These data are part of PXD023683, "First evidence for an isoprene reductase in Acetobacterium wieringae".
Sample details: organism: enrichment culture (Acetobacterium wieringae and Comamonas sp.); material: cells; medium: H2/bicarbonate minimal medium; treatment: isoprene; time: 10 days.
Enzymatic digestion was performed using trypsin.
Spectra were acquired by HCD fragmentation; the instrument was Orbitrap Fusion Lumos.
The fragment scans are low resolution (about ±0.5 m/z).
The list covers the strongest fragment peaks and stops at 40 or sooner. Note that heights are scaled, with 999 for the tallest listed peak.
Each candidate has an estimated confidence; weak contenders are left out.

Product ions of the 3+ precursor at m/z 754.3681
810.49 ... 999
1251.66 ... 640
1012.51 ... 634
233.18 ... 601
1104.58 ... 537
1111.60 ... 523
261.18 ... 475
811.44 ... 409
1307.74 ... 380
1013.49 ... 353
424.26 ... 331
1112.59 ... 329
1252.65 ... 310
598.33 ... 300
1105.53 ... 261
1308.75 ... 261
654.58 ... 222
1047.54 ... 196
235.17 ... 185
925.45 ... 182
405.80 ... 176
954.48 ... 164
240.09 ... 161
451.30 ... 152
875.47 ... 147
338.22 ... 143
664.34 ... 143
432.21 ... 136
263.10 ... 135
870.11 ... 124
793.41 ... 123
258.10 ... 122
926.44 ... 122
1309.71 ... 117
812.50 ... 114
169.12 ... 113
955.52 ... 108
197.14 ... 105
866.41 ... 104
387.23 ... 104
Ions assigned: 233.18 a2, 261.18 b2, 405.80 y7 2+, 424.26 b3, 598.33 y5, 654.58 y12 2+, 793.41 y7-NH3, 810.49 y7, 811.44 y7 M+1, 870.11 y16 2+, 925.45 y8, 926.44 y8 M+1, 954.48 b8, 955.52 b8 M+1, 1012.51 y9, 1013.49 y9 M+1, 1111.60 y10, 1112.59 y10 M+1, 1307.74 y12, 1308.75 y12 M+1
Peptide candidates: {"FLYVMGENPVVSDPDTNHVK": 0.99}
Calculated mass: 2260.0834 Da
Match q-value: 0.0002